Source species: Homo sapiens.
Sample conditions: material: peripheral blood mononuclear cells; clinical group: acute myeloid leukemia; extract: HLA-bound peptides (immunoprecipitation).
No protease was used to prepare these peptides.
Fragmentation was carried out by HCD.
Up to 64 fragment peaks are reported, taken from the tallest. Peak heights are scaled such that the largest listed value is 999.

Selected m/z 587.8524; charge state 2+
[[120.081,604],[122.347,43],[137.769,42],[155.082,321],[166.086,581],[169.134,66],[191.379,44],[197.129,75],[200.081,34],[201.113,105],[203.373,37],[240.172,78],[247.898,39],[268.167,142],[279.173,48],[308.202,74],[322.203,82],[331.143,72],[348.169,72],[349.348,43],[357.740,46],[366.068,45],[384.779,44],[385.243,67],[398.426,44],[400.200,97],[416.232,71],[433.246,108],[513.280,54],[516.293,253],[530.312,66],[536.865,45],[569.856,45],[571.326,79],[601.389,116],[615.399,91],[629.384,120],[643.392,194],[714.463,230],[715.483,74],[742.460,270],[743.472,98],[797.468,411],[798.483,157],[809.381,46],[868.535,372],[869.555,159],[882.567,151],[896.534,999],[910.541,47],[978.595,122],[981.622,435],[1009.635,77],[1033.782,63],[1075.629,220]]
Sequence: VPYRLLPGIF
Est. probability: 99%
PTMs: none; Chemical formula: C59H91N13O12; Calculated mass: 1173.6910 Da; Precursor mass error: -0.7 ppm; From protein: 7-dehydrocholesterol reductase (DHCR7, Q9UBM7)
Peak identities: 896.534 is b8, 120.081 is imm. F, 166.086 is y1, 981.622 is a9, 868.535 is a8, 155.082 is internal PG, 742.460 is b6, 516.293 is b4, 714.463 is a6, 1075.629 is y9, 643.392 is internal PYRLL, 798.483 is y7-NH3, 268.167 is internal LPG, 978.595 is y8, 629.384 is b5, 433.246 is y4, 1009.635 is b9, 197.129 is b2, 530.312 is internal PYRL, 169.134 is a2, 279.173 is y2